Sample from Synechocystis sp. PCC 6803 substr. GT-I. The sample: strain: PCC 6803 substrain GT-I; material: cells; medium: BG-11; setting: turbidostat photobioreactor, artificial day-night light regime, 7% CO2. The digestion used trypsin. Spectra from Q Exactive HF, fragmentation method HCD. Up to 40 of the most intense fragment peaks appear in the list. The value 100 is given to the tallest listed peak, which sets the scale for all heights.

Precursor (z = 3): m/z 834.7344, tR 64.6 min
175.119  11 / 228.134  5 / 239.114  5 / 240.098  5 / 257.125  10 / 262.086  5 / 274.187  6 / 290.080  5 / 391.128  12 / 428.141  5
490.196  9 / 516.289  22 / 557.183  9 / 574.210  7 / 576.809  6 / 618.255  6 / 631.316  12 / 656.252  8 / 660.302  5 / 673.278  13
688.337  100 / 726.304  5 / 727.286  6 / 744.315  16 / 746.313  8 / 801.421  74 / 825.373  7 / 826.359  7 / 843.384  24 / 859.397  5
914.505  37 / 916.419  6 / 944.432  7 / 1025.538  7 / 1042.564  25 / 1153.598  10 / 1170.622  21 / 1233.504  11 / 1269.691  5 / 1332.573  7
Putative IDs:
* NSAGN[Deamidated]EVAVTC[Carbamidomethyl]EVQQLLGDNQVR 0.65
* N[Deamidated]SAGNEVAVTC[Carbamidomethyl]EVQQLLGDNQVR 0.25
Localization is not certain.
Neutral mass: 2501.181 Da
Interpreted peaks (top candidate): y1 = 175.12, y2 = 274.19, y4 = 516.29, y5 = 631.32, y6 = 688.34, y7 = 801.42, y8 = 914.51, y9 = 1042.56, y10 = 1170.62, y11 = 1269.69, b6 = 574.21, b7 = 673.28, b8 = 744.32, b9 = 843.38, b10 = 944.43, b12 = 1233.50, b13 = 1332.57, y9-NH3 = 1025.54, y10-NH3 = 1153.60, y10-H2O++ = 576.81, b5-NH3 = 428.14, b6-NH3 = 557.18, b7-NH3 = 656.25, b8-H2O = 726.30, b8-NH3 = 727.29, b9-H2O = 825.37, b9-NH3 = 826.36, int. VQ = 228.13, int. QQ = 257.13, int. TC[Carbamidomethyl] = 262.09, int. C[Carbamidomethyl]E = 290.08, int. TC[Carbamidomethyl]E = 391.13, int. VTC[Carbamidomethyl]E = 490.20